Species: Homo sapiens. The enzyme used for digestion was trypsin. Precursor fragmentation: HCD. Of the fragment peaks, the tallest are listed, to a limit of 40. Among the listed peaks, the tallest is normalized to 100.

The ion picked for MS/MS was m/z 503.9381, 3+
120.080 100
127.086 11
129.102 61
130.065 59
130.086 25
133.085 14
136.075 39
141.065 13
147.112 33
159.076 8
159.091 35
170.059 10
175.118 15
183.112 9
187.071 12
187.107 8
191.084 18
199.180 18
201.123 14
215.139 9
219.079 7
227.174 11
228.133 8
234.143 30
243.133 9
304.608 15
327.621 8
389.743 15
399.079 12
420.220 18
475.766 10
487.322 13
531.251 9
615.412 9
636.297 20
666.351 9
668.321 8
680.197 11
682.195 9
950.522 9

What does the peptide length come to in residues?
Number of residues: 13.

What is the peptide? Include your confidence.
M[+15.9949]ALEVGDYKINLK [high]

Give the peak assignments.
| m/z | ion |
|---|---|
| 147.112 | y1 |
| 487.322 | y4 |
| 615.412 | y5 |
| 389.743 | y6(2+) |
| 950.522 | y8 |
| 475.766 | y8(2+) |
| 219.079 | b2 |
| 129.102 | y1-18 |
| 130.086 | y1-17 |
| 668.321 | b7-64 |
| 191.084 | a2 |
| 136.075 | imm. Y |

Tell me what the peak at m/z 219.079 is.
m/z 219.079 represents b2, namely the first 2 residues (MA), charge 1+.

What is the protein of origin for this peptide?
Cadherin-1 (CDH1, P12830), residues 656 to 668.